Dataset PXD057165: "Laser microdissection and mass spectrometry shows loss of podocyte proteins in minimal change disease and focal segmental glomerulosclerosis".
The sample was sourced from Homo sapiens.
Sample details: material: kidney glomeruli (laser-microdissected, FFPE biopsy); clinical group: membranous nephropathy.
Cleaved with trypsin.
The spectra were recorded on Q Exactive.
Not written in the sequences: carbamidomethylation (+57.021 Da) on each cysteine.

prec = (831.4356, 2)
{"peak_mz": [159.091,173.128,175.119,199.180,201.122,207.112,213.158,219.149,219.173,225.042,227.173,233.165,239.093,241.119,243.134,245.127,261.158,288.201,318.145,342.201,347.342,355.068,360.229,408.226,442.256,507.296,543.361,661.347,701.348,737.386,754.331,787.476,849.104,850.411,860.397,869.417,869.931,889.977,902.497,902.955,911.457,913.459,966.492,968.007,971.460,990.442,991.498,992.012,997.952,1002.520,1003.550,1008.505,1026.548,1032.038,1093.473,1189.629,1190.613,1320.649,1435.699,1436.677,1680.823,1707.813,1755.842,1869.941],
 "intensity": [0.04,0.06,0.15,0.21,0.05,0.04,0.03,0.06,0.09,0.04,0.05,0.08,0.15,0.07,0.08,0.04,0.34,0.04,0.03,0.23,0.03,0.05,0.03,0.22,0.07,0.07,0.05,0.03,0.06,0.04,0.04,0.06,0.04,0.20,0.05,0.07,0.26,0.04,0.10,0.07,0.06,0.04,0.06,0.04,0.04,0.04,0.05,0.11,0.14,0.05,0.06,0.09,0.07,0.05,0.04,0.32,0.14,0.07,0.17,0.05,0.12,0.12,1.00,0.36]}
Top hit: LLDMGETDLMLAALR [99%]
Mods: none
Theoretical neutral mass: 1660.8528 Da
Mass error: +2.3 ppm
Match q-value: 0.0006
From protein: Protein unc-45 homolog A (UNC45A, Q9H3U1)
Residues: 203-217
Observed mass: 1660.857 Da
Fragment matches:
175.119: y1
199.180: a2
227.173: b2
288.201: y2
342.201: b3
543.361: y5
787.476: y7
902.497: y8
1003.550: y9
1189.629: y11
1320.649: y12
1435.699: y13